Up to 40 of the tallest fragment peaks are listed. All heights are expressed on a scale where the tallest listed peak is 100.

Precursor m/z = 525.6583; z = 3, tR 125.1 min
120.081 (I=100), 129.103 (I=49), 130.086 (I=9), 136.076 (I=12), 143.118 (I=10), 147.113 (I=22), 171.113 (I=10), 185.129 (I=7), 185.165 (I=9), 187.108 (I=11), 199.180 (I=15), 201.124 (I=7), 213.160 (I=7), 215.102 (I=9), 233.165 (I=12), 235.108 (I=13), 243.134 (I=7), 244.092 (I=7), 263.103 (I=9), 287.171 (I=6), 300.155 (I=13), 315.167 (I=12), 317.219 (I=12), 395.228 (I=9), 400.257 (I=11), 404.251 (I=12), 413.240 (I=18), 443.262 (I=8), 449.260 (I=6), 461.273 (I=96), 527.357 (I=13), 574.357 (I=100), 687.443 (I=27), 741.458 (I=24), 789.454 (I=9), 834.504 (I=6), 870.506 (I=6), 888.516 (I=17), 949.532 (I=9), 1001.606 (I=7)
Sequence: VKSVLVDFLIGSGLK (0.99)
Mods: none | Formula: C74H127N17O20 | Mass error: +5.5 ppm | Bond coverage: 9 of 14 | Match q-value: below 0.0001 | From protein: Inositol-3-phosphate synthase 1 (Isyna1, Q9JHU9) | Residues: 311-325 | Species: Mus musculus | Observed mass: 1573.953 Da | Residues whose order the peaks leave open: V1-L5, G13-L14
What each peak is:
- 120.08: imm F
- 129.10: y1-H2O
- 130.09: y1-NH3
- 143.12: int(IG-CO)
- 147.11: y1
- 171.11: int(IG)
- 185.17: int(VL-CO)
- 187.11: int(SV)
- 213.16: int(VL)
- 215.10: int(VD)
- 235.11: int(DF-CO)
- 263.10: int(DF)
- 315.17: int(IGSG)
- 317.22: y3
- 404.25: y4
- 443.26: y5-H2O
- 461.27: y5
- 527.36: b5
- 574.36: y6
- 687.44: y7
- 741.46: b7
- 834.50: y8
- 870.51: b8-H2O
- 888.52: b8
- 949.53: y9
- 1001.61: b9

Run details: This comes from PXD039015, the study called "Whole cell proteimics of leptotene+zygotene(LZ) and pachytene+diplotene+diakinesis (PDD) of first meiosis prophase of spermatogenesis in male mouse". This sample is of Mus musculus origin. The proteins were cleaved with trypsin. Instrument and fragmentation method: Q Exactive Plus, HCD.